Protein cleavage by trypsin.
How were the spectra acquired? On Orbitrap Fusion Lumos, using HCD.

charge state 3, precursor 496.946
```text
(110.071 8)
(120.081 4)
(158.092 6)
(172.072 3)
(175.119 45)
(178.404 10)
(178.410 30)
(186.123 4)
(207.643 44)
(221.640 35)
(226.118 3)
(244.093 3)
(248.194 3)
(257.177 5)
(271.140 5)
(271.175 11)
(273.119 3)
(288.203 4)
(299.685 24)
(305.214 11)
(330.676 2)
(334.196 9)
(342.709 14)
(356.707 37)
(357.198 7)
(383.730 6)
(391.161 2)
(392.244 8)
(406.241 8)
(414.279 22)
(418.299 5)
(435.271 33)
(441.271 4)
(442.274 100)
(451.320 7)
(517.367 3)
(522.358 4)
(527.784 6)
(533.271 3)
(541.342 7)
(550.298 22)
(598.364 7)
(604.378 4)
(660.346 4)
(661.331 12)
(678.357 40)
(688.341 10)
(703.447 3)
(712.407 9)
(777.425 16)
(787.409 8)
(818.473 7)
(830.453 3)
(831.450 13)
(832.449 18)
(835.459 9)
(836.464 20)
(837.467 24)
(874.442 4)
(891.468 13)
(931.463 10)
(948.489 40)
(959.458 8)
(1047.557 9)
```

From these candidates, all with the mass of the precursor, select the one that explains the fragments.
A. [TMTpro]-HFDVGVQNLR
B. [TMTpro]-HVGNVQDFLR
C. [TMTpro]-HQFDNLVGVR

Selected: B, [TMTpro]-HVGNVQDFLR.

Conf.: 99%
Labelled peaks: 175.12 -> y1; 288.20 -> y2; 435.27 -> y3; 550.30 -> y4; 678.36 -> y5; 777.43 -> y6; 891.47 -> y7; 948.49 -> y8; 1047.56 -> y9; 442.27 -> b1; 221.64 -> b1(2+); 541.34 -> b2; 271.18 -> b2(2+); 598.36 -> b3; 299.69 -> b3(2+); 712.41 -> b4; 356.71 -> b4(2+); 406.24 -> b5(2+); 527.78 -> b7(2+); 158.09 -> y1-NH3; 533.27 -> y4-NH3; 660.35 -> y5-H2O; 661.33 -> y5-NH3; 330.68 -> y5-H2O(2+); 874.44 -> y7-NH3; 931.46 -> y8-NH3; 414.28 -> a1; 172.07 -> int(GN); 244.09 -> int(QD); 271.14 -> int(VGN); 391.16 -> int(QDF); 110.07 -> imm(H); 120.08 -> imm(F); 305.21 -> intact tag